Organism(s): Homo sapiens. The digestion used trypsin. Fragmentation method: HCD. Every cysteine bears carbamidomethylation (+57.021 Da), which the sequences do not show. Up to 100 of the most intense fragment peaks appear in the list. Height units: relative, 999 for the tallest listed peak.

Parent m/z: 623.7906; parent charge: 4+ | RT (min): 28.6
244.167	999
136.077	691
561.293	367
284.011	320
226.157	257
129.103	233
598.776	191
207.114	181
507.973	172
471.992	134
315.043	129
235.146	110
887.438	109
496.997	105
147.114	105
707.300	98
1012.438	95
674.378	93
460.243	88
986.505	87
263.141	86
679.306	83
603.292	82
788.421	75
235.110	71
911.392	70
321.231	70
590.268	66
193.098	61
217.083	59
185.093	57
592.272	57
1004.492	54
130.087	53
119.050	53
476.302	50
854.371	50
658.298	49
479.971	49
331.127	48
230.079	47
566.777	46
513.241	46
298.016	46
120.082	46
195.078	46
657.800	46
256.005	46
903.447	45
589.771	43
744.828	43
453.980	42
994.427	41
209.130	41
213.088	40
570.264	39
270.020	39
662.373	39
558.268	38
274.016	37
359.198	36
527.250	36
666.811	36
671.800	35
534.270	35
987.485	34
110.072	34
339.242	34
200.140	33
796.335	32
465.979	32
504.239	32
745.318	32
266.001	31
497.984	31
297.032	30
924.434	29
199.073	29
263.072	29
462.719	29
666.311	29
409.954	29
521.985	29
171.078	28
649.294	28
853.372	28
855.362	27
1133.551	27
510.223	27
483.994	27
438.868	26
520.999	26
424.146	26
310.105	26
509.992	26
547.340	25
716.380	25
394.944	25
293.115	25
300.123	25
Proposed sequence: KPLHADM[Oxidation]DTNGYETDNLTTDPK (secure, 99%)
Modified residues: oxidation on M7 | Calculated monoisotopic mass: 2491.1173 Da | Precursor error: +6.4 ppm | Bonds covered: 19 of 21 | Organism: Homo sapiens | Measured neutral mass: 2491.133 Da | Order not shown by the fragments: K1-P2, M7-D8
Matched peaks: 110.072 [imm H], 129.103 [y1-H2O], 130.087 [y1-NH3], 136.077 [imm Y], 147.114 [y1], 185.093 [internal DP-CO], 199.073 [internal DT-H2O], 209.130 [b2-NH3], 213.088 [internal DP], 217.083 [internal DT], 226.157 [b2], 230.079 [internal DN], 244.167 [y2], 263.072 [internal DM[Oxidation]], 293.115 [internal YE], 321.231 [b3-H2O], 331.127 [internal DTN], 339.242 [b3], 359.198 [y3], 460.243 [y4], 462.719 [b8 2+], 476.302 [b4], 504.239 [b9-H2O 2+], 513.241 [b9 2+], 534.270 [internal PLHAD], 547.340 [b5], 558.268 [y10-H2O 2+], 561.293 [y5], 570.264 [b10 2+], 589.771 [b11-H2O 2+], 590.268 [b11-NH3 2+], 598.776 [b11 2+], 662.373 [b6], 671.800 [b12-NH3 2+], 674.378 [y6], 744.828 [b13 2+], 788.421 [y7], 903.447 [y8], 924.434 [b8], 1004.492 [y9], 1133.551 [y10]